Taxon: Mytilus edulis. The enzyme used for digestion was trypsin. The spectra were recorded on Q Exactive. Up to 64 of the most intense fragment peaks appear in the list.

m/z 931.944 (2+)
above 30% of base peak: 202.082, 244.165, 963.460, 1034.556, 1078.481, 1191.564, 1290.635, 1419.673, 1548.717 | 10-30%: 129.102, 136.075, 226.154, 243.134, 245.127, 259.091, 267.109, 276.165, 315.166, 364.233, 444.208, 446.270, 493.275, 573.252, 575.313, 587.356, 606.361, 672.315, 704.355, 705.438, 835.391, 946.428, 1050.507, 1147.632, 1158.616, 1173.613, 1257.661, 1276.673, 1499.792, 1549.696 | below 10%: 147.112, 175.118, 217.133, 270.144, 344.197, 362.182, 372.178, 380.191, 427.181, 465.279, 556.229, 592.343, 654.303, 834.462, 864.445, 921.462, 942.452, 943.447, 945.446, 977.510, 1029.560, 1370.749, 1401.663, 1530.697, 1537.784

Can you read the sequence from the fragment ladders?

With m/z 931.944 and charge 2+, the precursor has a neutral mass of 1861.873 Da.

y-ion ladder, read starting at the C-terminus, from H2O plus a proton (19.018):
y1 175.118: +156.100 = R
y2 276.165: +101.047 = T
y4 446.270: +170.105 = a gap that could be A + V, or G + L/I
y5 575.313: +129.043 = E
y6 704.355: +129.042 = E
y7 835.391: +131.036 = M
y8 963.460: +128.069 = Q
y9 1078.481: +115.021 = D
y10 1191.564: +113.083 = L/I
y11 1290.635: +99.071 = V
y12 1419.673: +129.038 = E
y13 1548.717: +129.044 = E
Gap between the last y ion and the whole peptide (MH+): 314.16 = a gap that could be K + W

b fragments, read from the N-terminus, starting with one proton (1.007):
b2 202.082: +201.075 = a gap that could be N + S
b3 315.166: +113.084 = L/I
b4 444.208: +129.042 = E
b5 573.252: +129.044 = E
b6 672.315: +99.063 = V

Result: (201.075 Da)LEEVLDQMEE(170.105 Da)TR, incomplete where a mass is shown. I and L are not distinguished.

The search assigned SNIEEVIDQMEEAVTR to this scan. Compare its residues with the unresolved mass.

- SN: calculated 201.075, observed 201.075
- AV: calculated 170.106, observed 170.105
Total: 1861.873 Da calculated, 1861.873 Da from the precursor.

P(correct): 99%
Peak assignments: 175.118: y1 | 276.165: y2 | 446.270: y4 | 575.313: y5 | 704.355: y6 | 835.391: y7 | 963.460: y8 | 1078.481: y9 | 1191.564: y10 | 1290.635: y11 | 1419.673: y12 | 1548.717: y13 | 202.082: b2 | 315.166: b3 | 444.208: b4 | 573.252: b5 | 672.315: b6 | 945.446: y8-H2O | 946.428: y8-NH3 | 1401.663: y12-H2O | 1530.697: y13-H2O | 427.181: b4-NH3 | 556.229: b5-NH3 | 654.303: b6-H2O | 243.134: internal-IE | 259.091: internal-EE | 372.178: internal-IEE